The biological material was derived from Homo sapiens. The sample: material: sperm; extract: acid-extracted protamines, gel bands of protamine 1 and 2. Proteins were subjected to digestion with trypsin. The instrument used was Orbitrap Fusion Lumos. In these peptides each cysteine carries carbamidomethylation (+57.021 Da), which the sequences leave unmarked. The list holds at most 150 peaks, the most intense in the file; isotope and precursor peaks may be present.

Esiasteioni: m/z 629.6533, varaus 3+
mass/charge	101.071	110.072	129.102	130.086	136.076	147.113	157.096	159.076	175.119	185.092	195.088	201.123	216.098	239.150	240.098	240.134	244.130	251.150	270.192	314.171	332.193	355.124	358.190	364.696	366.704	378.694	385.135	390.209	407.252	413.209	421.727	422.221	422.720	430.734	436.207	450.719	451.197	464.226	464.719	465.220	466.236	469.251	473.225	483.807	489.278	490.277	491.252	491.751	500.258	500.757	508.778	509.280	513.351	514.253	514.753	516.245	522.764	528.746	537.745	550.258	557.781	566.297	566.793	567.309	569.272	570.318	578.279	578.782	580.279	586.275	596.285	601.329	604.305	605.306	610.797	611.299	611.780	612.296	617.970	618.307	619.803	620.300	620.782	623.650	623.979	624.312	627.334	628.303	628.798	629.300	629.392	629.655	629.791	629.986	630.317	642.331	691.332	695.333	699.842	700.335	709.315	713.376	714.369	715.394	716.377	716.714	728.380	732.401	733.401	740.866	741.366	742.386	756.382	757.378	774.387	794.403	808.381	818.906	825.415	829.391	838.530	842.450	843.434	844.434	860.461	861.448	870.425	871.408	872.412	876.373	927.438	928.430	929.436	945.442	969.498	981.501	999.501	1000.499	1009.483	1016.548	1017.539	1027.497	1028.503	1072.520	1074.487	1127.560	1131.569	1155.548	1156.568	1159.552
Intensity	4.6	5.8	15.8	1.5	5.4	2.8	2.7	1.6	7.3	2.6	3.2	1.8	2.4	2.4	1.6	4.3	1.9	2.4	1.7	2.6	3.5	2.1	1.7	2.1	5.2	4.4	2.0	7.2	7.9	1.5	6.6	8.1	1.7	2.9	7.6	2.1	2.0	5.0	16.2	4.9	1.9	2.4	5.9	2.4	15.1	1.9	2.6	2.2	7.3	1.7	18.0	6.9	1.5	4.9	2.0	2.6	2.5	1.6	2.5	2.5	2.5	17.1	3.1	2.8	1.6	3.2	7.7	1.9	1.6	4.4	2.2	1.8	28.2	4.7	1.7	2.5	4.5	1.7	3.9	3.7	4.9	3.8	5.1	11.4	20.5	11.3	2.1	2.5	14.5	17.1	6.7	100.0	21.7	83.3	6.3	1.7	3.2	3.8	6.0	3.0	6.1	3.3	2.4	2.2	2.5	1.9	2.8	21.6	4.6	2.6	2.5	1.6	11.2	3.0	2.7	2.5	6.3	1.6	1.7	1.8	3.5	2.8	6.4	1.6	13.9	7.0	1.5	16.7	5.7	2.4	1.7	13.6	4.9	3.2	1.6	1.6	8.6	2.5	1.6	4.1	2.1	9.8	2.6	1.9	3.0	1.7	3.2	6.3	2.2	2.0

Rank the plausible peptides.
RLHYGEN[Deamidated]GVQKDVSQR
Conf.: confident, 99%
Close rivals: none in contention

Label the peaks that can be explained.
mz,ion
101.071,immonium Q
110.072,immonium H
129.102,GV-CO internal
136.076,immonium Y
157.096,GV internal
175.119,y1
216.098,SQ internal
244.130,KD internal
251.150,LH internal
270.192,b2
314.171,b5++
358.190,y6-NH3++
366.704,y6++
378.694,b6++
390.209,y3
407.252,b3
421.727,y7-H2O++
422.221,y7-NH3++
422.720,y7-NH3++ isotope
430.734,y7++
436.207,b7++
464.719,b8++
465.220,b8++ isotope
489.278,y4
490.277,y4 isotope
508.778,y9++
509.280,y9++ isotope
514.253,b9++
514.753,b9++ isotope
557.781,y10-NH3++
566.297,y10++
569.272,b10-H2O++
570.318,b4
578.279,b10++
578.782,b10++ isotope
604.305,y5
605.306,y5 isotope
623.650,parent-H2O+++
623.979,parent-NH3+++
624.312,parent-NH3+++ isotope
627.334,b5
629.655,parent+++
629.986,parent+++ isotope
630.317,parent+++ 2nd isotope
642.331,b11++
691.332,b12-NH3++
699.842,b12++
728.380,a6
732.401,y6
733.401,y6 isotope
756.382,b6
842.450,y7-H2O
843.434,y7-NH3
844.434,y7-NH3 isotope
860.461,y7
871.408,b7
872.412,b7 isotope
928.430,b8
929.436,b8 isotope
999.501,a9
1000.499,a9 isotope
1009.483,b9-H2O
1016.548,y9
1027.497,b9
1028.503,b9 isotope
1127.560,a10
1131.569,y10
1155.548,b10

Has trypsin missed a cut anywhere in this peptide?
2, C-terminal to R1 and K11.

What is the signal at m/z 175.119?
Ion y1 is the peak at m/z 175.119: the last residue (R), charge 1+.

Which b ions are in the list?
b2, b3, b4, b5, b6, b7, b8, b9, b10, b11 and b12.

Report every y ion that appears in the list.
y1, y3, y4, y5, y6, y7, y9 and y10.